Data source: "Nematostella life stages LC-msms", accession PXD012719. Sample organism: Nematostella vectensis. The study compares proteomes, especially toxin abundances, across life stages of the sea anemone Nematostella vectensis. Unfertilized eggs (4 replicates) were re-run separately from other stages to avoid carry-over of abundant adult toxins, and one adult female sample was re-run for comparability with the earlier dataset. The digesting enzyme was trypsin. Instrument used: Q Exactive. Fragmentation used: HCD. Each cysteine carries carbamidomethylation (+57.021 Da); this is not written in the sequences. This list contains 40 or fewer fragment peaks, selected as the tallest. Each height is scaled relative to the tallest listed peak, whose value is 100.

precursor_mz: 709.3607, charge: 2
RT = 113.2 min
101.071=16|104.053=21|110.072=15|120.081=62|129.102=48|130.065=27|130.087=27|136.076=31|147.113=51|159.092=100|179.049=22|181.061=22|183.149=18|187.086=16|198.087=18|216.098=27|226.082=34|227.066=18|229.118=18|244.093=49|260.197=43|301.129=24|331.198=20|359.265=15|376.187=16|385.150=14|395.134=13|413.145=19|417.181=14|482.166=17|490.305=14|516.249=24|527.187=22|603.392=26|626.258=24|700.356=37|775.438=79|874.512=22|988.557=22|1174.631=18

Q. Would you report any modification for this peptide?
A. No, there is none to report.

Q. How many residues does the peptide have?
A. The peptide is 12 residues long.

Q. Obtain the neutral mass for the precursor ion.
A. Take the m/z, subtract 1.00728, multiply what remains by 2, and you get 1416.707 Da.

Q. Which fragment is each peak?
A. W immonium = 159.092 | y7 = 775.438 | y1 = 147.113 | b2 = 244.093 | y1-H2O = 129.102 | y2 = 260.197 | precursor-H2O 2+ = 700.356 | b2-H2O = 226.082 | a2 = 216.098 | y1-NH3 = 130.087 | y5 = 603.392 | b5-NH3 = 626.258 | int WN = 301.129 | y8 = 874.512 | y9 = 988.557 | b4-NH3 = 527.187 | M immonium = 104.053 | b3-NH3 = 413.145 | y10 = 1174.631 | b2-NH3 = 227.066 | int DI = 229.118 | a1 = 101.071 | y3 = 359.265 | y4 = 490.305 | int GDIM = 417.181

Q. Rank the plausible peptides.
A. QDWNVGDIMVIK
Estimated probability: 99%

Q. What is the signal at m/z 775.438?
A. m/z 775.438 is identified as y7, representing the last 7 residues (GDIMVIK), charge 1+.

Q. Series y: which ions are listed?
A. y1, y2, y3, y4, y5, y7, y8, y9 and y10.

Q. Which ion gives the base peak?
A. The m/z 159.092 peak is W immonium, meaning the immonium ion of tryptophan.